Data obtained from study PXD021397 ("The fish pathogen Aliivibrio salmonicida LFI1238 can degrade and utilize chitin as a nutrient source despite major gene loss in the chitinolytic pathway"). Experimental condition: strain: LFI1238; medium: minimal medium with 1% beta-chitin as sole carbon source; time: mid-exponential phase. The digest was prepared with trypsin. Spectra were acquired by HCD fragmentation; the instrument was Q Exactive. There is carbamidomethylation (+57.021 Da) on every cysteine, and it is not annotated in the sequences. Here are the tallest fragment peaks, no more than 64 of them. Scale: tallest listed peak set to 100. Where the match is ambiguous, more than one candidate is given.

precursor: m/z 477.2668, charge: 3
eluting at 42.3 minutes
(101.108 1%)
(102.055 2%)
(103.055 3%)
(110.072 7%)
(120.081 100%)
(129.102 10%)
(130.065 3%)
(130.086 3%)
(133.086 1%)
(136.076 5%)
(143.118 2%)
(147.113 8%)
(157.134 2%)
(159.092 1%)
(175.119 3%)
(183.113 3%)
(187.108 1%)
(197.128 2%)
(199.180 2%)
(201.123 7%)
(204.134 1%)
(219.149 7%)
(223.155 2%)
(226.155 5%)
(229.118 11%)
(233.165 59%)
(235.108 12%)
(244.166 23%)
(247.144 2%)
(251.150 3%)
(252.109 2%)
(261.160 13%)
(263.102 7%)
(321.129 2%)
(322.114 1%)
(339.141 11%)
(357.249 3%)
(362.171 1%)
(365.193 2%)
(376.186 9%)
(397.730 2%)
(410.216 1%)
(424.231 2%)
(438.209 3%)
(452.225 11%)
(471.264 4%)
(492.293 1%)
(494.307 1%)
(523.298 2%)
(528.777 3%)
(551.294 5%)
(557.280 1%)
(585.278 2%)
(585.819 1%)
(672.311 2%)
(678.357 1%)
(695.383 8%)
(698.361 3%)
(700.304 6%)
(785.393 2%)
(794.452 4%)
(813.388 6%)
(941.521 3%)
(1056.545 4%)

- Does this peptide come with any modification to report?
  No modifications to list.

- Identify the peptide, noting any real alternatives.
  {"LFIDFVSNHIPK": "99%"}

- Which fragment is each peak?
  {"120.081": "imm F", "233.165": "a2", "244.166": "y2", "261.160": "b2", "235.108": "internal DF-CO", "339.141": "internal SNH", "452.225": "internal SNHI", "229.118": "internal ID", "129.102": "y1-H2O", "376.186": "internal FID", "695.383": "y6", "147.113": "y1", "219.149": "internal FV-CO", "263.102": "internal DF", "110.072": "imm H", "201.123": "internal ID-CO", "226.155": "y2-H2O", "471.264": "y8++", "1056.545": "y9", "794.452": "y7", "130.086": "y1-NH3", "438.209": "internal VSNH", "251.150": "internal HI", "357.249": "y3", "528.777": "y9++", "941.521": "y8", "365.193": "internal NHI", "223.155": "internal HI-CO", "397.730": "y7++", "321.129": "internal SNH-H2O", "252.109": "internal NH", "247.144": "internal FV", "494.307": "y4", "362.171": "internal DFV", "187.108": "internal VS", "101.108": "imm K", "678.357": "y6-NH3"}

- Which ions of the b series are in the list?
  b2.

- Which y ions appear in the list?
  y1, y2, y3, y4, y6, y7, y8 and y9.